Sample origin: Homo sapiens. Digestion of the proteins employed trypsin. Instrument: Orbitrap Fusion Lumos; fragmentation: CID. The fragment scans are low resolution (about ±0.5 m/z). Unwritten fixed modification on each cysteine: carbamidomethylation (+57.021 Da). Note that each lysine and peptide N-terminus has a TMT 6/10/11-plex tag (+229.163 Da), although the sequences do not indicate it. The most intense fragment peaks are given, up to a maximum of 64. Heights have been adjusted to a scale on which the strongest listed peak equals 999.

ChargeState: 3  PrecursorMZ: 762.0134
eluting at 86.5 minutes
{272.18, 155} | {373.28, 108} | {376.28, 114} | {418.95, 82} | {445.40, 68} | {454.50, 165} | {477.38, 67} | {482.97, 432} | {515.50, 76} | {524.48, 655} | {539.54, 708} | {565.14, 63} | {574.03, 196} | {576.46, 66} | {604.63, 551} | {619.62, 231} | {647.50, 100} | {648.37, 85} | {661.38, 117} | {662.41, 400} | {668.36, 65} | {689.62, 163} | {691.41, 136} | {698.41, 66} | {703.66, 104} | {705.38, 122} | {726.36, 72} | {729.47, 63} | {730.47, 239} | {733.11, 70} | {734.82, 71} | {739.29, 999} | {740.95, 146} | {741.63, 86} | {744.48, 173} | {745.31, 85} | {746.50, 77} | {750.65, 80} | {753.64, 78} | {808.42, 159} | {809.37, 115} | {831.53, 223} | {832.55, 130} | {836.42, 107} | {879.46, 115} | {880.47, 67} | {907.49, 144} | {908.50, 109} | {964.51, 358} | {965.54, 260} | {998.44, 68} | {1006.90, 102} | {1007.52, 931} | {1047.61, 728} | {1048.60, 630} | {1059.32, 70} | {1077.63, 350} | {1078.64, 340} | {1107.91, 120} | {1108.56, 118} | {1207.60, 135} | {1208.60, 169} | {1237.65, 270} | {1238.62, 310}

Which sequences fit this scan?
SGAMEMAGLCPAACM(ox)QTPR
ID confidence: 0.99
Lower-ranked matches: none

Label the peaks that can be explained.
- b13(2+), 739.29
- y9, 1047.61
- b9(2+), 539.54
- y9(2+), 524.48
- y10(2+), 604.63
- b8(2+), 482.97
- b8, 964.51
- b9, 1077.63
- b10, 1237.65
- b8+i, 965.54
- b10(2+), 619.62
- y12(2+), 689.62
- y6, 808.42
- y2, 272.18
- b7, 907.49
- y10, 1207.60
- b5, 705.38
- y7, 879.46
- y3, 373.28
- b6, 836.42
- b12(2+), 703.66
- b17(2+), 1006.90
- y5, 648.37
- b6(2+), 418.95
- y9-H2O(2+), 515.50
- b3, 445.40
- y7+i, 880.47
- b4, 576.46

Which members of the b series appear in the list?
b3, b4, b5, b6, b7, b8, b9, b10, b12, b13 and b17.

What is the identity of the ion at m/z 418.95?
m/z 418.95 is assigned as b6(2+), that is, the first 6 residues (SGAMEM), charge 2+.

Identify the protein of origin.
FAST kinase domain-containing protein 5, mitochondrial (FASTKD5, Q7L8L6), residues 676 to 694.

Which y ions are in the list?
y2, y3, y5, y6, y7, y9, y10 and y12.